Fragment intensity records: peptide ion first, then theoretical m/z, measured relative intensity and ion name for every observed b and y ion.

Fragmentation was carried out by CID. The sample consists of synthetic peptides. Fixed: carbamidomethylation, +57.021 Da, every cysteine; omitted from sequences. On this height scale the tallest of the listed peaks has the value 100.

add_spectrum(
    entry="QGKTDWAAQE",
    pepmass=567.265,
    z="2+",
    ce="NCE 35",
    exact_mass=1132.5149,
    mz_array=[276.12,314.18,347.16,358.67,418.19,429.71,474.72,493.74,503.24,530.26,604.27,716.34,719.30,787.37,820.35,858.41,986.47],
    intensity_array=[47,12,24,6,29,29,12,100,18,35,18,29,12,35,12,53,29],
    annotation=["y2","b3","y3","b6(2+)","y4","b8(2+)","y8(2+)","b9(2+)","y9(2+)","b5","y5","b6","y6","b7","y7","b8","b9"]
)

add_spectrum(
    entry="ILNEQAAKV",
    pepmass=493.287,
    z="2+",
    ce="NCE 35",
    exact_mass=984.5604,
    mz_array=[227.18,246.18,258.66,317.22,341.22,380.20,388.26,434.75,436.75,470.26,516.31,598.32,645.36,669.36,740.39,759.40,868.49,872.48],
    intensity_array=[23,18,1,7,4,4,8,100,5,25,5,6,11,9,51,75,27,8],
    annotation=["b2","y2","y5(2+)","y3","b3","y7(2+)","y4","b8(2+)","y8(2+)","b4","y5","b5","y6","b6","b7","y7","b8","y8"]
)

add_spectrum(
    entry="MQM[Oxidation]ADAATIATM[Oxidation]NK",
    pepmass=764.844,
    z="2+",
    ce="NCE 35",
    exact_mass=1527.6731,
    mz_array=[260.11,261.16,407.14,408.19,478.18,509.24,561.78,580.28,593.21,635.29,664.24,693.36,699.32,735.28,794.41,836.33,865.44,936.48,949.41,1020.45,1051.51,1121.50,1122.55,1269.58],
    intensity_array=[14,6,11,11,9,51,9,100,23,14,20,34,11,34,63,17,51,34,31,17,34,9,49,60],
    annotation=["b2","y2","b3","y3","b4","y4","y11(2+)","y5","b5","y12(2+)","b6","y6","y13(2+)","b7","y7","b8","y8","y9","b9","b10","y10","b11","y11","y12"]
)

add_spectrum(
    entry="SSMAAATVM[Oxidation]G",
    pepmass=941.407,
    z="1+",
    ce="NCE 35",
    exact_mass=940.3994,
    mz_array=[322.14,423.19,448.19,494.23,519.22,565.27,620.27,636.30,719.34,767.34,854.37,866.37],
    intensity_array=[9,22,4,30,39,26,35,22,91,17,9,100],
    annotation=["y3","y4","b5","y5","b6","y6","b7","y7","b8","y8","y9","b9"]
)

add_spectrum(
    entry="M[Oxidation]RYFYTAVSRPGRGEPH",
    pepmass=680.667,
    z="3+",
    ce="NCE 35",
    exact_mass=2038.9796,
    mz_array=[253.13,581.81,614.28,632.33,646.32,652.32,713.86,749.37,787.40,801.40,829.91,868.93,894.44,942.96,949.42],
    intensity_array=[5,3,100,5,10,3,2,10,5,3,3,18,10,2,2],
    annotation=["y2","y11(2+)","b4","y12(2+)","b10(2+)","y6","y13(2+)","y7","y14(2+)","b13(2+)","b14(2+)","y15(2+)","b15(2+)","b16(2+)","b7"]
)

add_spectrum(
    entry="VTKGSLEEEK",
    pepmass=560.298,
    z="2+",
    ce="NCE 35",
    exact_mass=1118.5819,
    mz_array=[201.12,276.16,293.68,329.22,358.20,386.24,405.20,422.72,460.24,473.27,487.25,510.76,534.24,586.36,647.32,715.40,734.36,791.38,844.44,919.47,973.48,1020.52],
    intensity_array=[6,15,4,5,1,7,6,2,100,3,4,52,10,2,6,8,20,74,17,27,6,3],
    annotation=["b2","y2","b6(2+)","b3","b7(2+)","b4","y3","b8(2+)","y8(2+)","b5","b9(2+)","y9(2+)","y4","b6","y5","b7","y6","y7","b8","y8","b9","y9"]
)